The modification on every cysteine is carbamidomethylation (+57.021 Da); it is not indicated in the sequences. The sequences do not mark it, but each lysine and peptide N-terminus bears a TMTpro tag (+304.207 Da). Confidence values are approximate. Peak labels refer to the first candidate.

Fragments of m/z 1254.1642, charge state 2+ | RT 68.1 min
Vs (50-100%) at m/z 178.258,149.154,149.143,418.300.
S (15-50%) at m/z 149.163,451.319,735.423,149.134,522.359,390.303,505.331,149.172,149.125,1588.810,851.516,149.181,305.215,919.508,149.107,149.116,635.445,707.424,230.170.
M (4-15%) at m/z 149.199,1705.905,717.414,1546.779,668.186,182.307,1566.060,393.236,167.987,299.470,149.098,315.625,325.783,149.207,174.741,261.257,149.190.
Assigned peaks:
451.319	y1 +K
522.359	y2 +A
635.445	y3 +I
851.516	y5 +SE
1588.810	y11
418.300	b1 +L
505.331	b2 +S
735.423	b4 +TE
919.508	b6 +PS
717.414	b4-H2O
390.303	a1
707.424	a4
305.215	whole tag
Rank 1: LSTEPSPEFSNYSEIAK (almost certain, 99%)
Mods: only the fixed ones; Elemental formula: C100[13C]14H177N21[15N]4O37; Theoretical neutral mass: 2506.3088 Da; Matched intensity: 34%; Organism: Mus musculus; Order not shown by the fragments: T3-E4, P5-S6, P7-Y12, S13-E14

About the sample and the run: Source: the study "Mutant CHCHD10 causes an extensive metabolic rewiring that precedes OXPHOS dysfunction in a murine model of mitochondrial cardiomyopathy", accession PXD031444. Species: Mus musculus. Sample conditions: material: heart. The enzyme used for digestion was trypsin. Fragmentation by HCD; spectra measured on Orbitrap Fusion Lumos.